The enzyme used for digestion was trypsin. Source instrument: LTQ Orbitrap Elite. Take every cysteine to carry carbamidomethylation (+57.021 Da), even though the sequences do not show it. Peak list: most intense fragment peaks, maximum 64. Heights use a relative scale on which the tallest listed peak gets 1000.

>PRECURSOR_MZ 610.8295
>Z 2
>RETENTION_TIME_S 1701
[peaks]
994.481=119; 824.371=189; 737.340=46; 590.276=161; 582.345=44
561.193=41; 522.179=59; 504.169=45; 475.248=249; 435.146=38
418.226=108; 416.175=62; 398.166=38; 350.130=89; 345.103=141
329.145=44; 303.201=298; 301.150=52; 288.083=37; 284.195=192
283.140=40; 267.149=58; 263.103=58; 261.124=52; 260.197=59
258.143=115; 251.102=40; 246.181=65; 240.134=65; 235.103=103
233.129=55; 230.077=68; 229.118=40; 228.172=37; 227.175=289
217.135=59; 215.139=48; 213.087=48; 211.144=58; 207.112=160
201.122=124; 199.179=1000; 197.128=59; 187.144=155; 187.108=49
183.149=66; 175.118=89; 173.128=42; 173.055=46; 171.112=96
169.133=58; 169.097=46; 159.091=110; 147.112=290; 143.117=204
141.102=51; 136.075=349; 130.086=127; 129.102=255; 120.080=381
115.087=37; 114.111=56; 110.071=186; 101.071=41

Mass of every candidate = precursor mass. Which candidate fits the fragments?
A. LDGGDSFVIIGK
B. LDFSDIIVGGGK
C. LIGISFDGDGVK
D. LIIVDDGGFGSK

C: LIGISFDGDGVK.

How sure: 0.99
Explained peaks:
- 120.080: immonium F
- 129.102: y1-H2O
- 130.086: y1-NH3
- 143.117: internal-IG-CO
- 147.112: y1
- 171.112: internal-IG
- 173.055: internal-DG
- 173.128: internal-IS-CO
- 199.179: a2
- 201.122: internal-IS
- 227.175: b2
- 228.172: y2-H2O
- 230.077: internal-GDG
- 240.134: internal-GIS-H2O
- 246.181: y2
- 258.143: internal-GIS
- 263.103: internal-FD
- 284.195: b3
- 288.083: internal-DGD
- 303.201: y3
- 329.145: internal-GDGV
- 345.103: internal-DGDG
- 350.130: internal-SFD
- 418.226: y4
- 435.146: internal-FDGD
- 475.248: y5
- 590.276: y6
- 737.340: y7
- 824.371: y8
- 994.481: y10